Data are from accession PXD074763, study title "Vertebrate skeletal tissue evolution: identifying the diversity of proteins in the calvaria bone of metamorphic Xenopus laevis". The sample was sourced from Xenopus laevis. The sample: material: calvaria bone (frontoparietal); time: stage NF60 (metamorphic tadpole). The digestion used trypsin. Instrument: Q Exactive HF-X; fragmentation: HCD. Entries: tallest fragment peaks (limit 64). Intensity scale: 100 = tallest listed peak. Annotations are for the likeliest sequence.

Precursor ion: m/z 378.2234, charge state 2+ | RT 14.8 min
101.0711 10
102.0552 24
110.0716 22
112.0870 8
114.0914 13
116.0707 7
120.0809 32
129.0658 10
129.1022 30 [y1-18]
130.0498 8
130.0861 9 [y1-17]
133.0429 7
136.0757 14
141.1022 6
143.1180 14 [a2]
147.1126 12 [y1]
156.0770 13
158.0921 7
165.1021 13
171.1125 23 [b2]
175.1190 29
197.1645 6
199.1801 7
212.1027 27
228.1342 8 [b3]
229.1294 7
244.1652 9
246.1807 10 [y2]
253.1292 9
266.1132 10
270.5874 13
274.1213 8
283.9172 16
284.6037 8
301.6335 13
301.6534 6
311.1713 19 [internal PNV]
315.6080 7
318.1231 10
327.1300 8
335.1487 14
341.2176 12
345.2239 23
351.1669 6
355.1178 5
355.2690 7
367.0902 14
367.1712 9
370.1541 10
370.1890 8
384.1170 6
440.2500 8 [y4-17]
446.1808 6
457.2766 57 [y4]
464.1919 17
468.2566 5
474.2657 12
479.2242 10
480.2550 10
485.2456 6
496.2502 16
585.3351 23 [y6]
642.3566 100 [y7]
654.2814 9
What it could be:
1. LGGAPNVK (99%)
Theoretical neutral mass: 754.4337 Da; Precursor mass error: -2.0 ppm; Explained intensity: 35%; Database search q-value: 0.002; Neutral mass: 754.432 Da